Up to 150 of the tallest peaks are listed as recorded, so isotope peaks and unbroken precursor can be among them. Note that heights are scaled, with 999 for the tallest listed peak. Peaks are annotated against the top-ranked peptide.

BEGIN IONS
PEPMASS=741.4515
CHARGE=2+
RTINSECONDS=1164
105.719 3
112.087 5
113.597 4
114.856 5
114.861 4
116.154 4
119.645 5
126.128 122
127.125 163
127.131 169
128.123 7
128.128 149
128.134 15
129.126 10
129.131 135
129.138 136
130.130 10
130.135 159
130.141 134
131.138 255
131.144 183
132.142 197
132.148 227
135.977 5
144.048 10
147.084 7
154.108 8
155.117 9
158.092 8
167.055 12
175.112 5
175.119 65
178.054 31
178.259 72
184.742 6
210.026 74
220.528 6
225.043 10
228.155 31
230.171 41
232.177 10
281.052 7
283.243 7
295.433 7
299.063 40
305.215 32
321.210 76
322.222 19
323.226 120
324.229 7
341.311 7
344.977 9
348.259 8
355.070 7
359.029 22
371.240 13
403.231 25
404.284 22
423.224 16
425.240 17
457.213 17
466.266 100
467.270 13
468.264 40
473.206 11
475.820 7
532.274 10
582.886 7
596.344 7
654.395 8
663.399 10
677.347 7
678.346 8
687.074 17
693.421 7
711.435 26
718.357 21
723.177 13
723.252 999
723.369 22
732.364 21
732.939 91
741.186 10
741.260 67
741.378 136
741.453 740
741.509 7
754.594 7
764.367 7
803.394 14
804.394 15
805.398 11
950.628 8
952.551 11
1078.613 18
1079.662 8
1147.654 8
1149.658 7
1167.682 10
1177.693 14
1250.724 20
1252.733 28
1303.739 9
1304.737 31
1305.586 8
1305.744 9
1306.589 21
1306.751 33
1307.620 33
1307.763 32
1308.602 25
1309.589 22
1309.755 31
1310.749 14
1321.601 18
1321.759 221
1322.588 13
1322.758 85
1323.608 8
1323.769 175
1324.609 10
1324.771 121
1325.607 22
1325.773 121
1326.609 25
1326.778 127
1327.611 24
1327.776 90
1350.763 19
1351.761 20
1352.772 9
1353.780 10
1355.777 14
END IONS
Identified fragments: 175.12 is y1, 403.23 is y3, 532.27 is y4, 1078.61 is y6, 404.28 is b1, 950.63 is b3, 654.40 is b6^2, 158.09 is y1-NH3, 732.94 is parent-NH3^2, 741.45 is parent^2, 112.09 is imm(R-NH3), 305.22 is whole tag, 126.13 is tag reporter, 127.13 is tag reporter, 127.13 is tag reporter, 128.12 is tag reporter, 128.13 is tag reporter, 128.13 is tag reporter, 129.13 is tag reporter, 129.13 is tag reporter, 129.14 is tag reporter, 130.13 is tag reporter, 130.14 is tag reporter, 130.14 is tag reporter, 131.14 is tag reporter, 131.14 is tag reporter, 132.14 is tag reporter, 132.15 is tag reporter
Best hit: (+304.21)-VNK(+304.21)EVER
Confidence: probable, 90%
Modified residues: a TMTpro tag on the N-terminus and a TMTpro tag on K3; Theoretical neutral mass: 1480.8859 Da; Mass error: +1.7 ppm; Cleavages seen: 4 of 6; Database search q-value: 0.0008; Source protein: Glutamine amidotransferase-like class 1 domain-containing protein 3, mitochondrial (Gatd3, Q9D172); Location: 153-159; Precursor neutral mass: 1480.888 Da; Residues whose order the peaks leave open: N2-K3, V5-E6

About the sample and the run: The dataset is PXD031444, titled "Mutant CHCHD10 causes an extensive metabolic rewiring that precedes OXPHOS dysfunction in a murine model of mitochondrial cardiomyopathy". Origin (species): Mus musculus. Conditions of this sample: material: heart. Proteins were subjected to digestion with trypsin. Tandem mass spectra were obtained on Orbitrap Fusion Lumos by means of HCD fragmentation.